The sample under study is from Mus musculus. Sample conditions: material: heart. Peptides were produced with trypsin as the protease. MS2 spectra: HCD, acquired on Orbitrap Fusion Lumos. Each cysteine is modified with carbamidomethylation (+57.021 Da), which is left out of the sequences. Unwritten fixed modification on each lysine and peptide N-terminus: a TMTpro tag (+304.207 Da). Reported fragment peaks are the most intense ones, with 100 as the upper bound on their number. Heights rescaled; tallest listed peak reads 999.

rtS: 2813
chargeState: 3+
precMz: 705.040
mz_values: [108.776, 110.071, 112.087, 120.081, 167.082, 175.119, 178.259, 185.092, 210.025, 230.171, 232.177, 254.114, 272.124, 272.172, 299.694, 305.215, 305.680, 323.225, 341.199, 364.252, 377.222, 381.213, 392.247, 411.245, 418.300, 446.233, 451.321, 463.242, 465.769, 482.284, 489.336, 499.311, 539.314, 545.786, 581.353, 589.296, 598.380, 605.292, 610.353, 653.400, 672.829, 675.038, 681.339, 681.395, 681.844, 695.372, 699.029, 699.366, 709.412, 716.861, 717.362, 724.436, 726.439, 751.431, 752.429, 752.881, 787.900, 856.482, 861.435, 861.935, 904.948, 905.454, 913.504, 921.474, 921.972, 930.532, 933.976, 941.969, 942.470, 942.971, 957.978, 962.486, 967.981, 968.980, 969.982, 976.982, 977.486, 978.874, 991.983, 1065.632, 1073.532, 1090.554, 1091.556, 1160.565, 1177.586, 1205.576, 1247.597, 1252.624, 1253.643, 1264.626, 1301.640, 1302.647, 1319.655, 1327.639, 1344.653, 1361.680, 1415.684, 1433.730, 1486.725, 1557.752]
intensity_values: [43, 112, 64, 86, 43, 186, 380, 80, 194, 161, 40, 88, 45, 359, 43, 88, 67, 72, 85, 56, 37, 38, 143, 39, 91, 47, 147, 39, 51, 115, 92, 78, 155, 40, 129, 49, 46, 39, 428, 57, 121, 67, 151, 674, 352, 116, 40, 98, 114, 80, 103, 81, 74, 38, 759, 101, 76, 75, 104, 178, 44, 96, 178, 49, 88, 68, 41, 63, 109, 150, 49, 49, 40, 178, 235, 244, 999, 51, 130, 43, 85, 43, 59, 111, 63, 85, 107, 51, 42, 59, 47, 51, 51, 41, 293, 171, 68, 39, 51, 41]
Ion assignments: 175.119 is y1, 272.172 is y2, 499.311 is y4, 598.380 is y5, 299.694 is y5++, 726.439 is y6, 930.532 is y8, 465.769 is y8++, 1090.554 is y9, 545.786 is y9++, 1177.586 is y10, 589.296 is y10++, 1264.626 is y11, 1361.680 is y12, 681.339 is y12++, 716.861 is y13++, 787.900 is y15++, 861.435 is y16++, 392.247 is b1, 539.314 is b2, 610.353 is b3, 681.395 is b4, 752.429 is b5, 921.474 is b15++, 411.245 is y3-NH3, 482.284 is y4-NH3, 581.353 is y5-NH3, 709.412 is y6-NH3, 856.482 is y7-NH3, 913.504 is y8-NH3, 1073.532 is y9-NH3, 1160.565 is y10-NH3, 1247.597 is y11-NH3, 1344.653 is y12-NH3, 672.829 is y12-NH3++, 1415.684 is y13-NH3, 1486.725 is y14-NH3, 1557.752 is y15-NH3, 364.252 is a1, 653.400 is a4, 724.436 is a5, 699.029 is parent-H2O+++, 699.366 is parent-NH3+++, 167.082 is int PS-H2O, 185.092 is int PS, 254.114 is int PSS-H2O, 272.124 is int PSS, 112.087 is imm R-NH3, 120.081 is imm F, 305.215 is whole tag, 717.362 is y13++ iso1, 861.935 is y16++ iso1, 921.972 is b15++ iso1
Best hit: SFAAAPSSCGFQVARPR
Estimated confidence: 99%
PTMs: only the fixed ones | Chemical formula: C86[13C]7H146N26[15N]2O26S | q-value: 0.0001 | Organism: Mus musculus | Order not fixed by the main ion series: G10-F11, A14-R15